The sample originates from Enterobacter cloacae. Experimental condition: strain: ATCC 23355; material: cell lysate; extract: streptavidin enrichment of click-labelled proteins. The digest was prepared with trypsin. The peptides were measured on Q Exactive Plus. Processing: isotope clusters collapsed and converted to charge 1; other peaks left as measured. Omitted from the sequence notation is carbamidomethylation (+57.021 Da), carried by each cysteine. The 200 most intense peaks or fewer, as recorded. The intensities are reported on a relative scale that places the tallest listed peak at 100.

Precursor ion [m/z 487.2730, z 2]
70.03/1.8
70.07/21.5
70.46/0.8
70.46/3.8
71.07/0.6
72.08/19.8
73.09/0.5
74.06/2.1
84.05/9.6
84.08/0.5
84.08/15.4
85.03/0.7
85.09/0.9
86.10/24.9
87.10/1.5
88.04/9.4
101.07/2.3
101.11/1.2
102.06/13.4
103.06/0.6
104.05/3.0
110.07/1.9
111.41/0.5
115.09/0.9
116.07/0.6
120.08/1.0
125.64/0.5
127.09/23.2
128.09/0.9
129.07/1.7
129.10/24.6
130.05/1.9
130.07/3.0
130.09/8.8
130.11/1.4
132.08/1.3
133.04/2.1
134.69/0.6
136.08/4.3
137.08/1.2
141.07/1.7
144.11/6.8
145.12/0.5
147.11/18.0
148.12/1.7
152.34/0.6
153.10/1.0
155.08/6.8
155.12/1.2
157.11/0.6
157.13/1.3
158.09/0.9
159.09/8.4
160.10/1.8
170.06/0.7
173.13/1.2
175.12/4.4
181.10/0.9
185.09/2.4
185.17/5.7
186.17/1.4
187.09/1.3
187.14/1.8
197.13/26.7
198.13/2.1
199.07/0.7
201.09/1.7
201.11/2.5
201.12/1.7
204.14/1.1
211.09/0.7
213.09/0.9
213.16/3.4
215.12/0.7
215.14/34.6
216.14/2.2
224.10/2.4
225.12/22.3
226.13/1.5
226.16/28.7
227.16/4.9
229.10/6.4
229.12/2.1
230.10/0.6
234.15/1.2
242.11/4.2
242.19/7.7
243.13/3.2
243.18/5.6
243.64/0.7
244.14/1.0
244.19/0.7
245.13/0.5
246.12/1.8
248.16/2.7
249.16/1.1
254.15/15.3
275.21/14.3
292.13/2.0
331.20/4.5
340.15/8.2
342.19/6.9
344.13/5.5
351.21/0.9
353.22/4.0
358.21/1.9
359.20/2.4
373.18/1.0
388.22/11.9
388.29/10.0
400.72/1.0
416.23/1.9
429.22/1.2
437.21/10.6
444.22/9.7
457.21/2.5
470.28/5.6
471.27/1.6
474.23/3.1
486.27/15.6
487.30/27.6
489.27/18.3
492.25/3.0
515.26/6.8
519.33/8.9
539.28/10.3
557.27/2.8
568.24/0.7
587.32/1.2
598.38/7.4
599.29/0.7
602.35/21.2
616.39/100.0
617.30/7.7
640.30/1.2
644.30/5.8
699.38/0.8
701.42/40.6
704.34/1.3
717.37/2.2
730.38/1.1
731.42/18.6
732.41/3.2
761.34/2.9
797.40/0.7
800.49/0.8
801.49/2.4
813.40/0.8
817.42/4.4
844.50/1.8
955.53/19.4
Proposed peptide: ELDPMLKK (confident)
Modified residues: none | Molecular formula: C43H76N10O13S | Theoretical neutral mass: 972.5314 Da | Precursor mass error: +0.0 ppm | Bond coverage: 7 of 7 | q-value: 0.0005
Annotated peaks:
| m/z | ion |
|---|---|
| 70.07 | P immonium |
| 71.07 | P immonium M+1 |
| 84.05 | E-H2O immonium |
| 84.08 | K-NH3 immonium |
| 85.09 | K-NH3 immonium M+1 |
| 86.10 | L/I immonium |
| 87.10 | L/I immonium M+1 |
| 88.04 | D immonium |
| 101.11 | K immonium |
| 102.06 | a1 |
| 103.06 | a1 M+1 |
| 104.05 | M immonium |
| 129.10 | y1-H2O |
| 130.09 | y1-NH3 |
| 147.11 | y1 |
| 148.12 | y1 M+1 |
| 215.14 | a2 |
| 216.14 | a2 M+1 |
| 225.12 | b2-H2O |
| 243.13 | b2 |
| 244.14 | b2 M+1 |
| 275.21 | y2 |
| 340.15 | b3-H2O |
| 342.19 | internal PML |
| 344.13 | internal DPM |
| 388.29 | y3 |
| 437.21 | b4-H2O |
| 457.21 | internal LDPM |
| 470.28 | internal PMLK |
| 519.33 | y4 |
| 568.24 | b5-H2O |
| 616.39 | y5 |
| 731.42 | y6 |
| 844.50 | y7 |